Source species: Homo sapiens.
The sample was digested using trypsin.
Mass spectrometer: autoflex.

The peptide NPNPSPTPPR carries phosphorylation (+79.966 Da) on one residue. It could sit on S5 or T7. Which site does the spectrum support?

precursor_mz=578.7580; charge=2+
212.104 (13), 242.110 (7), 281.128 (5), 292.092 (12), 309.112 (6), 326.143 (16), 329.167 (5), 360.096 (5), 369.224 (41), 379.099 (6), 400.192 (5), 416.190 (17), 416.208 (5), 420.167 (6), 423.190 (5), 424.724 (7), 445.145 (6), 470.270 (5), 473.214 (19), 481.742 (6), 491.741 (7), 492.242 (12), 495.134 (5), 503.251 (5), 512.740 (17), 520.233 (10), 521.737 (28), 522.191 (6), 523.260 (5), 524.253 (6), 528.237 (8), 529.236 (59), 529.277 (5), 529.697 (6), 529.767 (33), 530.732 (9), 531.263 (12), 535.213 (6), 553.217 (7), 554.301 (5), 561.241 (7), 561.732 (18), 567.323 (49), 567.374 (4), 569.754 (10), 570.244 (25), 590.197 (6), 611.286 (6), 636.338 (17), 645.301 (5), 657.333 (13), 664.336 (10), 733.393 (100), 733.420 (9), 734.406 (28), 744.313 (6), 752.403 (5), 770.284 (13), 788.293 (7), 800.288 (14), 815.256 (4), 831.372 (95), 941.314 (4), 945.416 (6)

The modification resides on S5; written in full, NPNPS(ph)PTPPR. For y4 at 470.270, y5 at 567.323 and b5 at 590.197, S5 gives a match and placement on T7 gives none.

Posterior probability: 99%
Fragment ions: y3 +PPR = 369.224, y4 +T = 470.270, y5 +P = 567.323, y7 +PS(ph) = 831.372, y7^2+ = 416.190, y8 +N = 945.416, y8^2+ = 473.214, y9^2+ +P = 521.737, b2 +NP = 212.104, b3 +N = 326.143, b5 +PS(ph) = 590.197, b7 +PT = 788.293, y6-H3PO4 = 636.338, y7-H3PO4 = 733.393, b7-H2O = 770.284, prec-H3PO4^2+ = 529.767, prec-H2O^2+ = 569.754, prec-NH3^2+ = 570.244, internal NPS(ph) = 379.099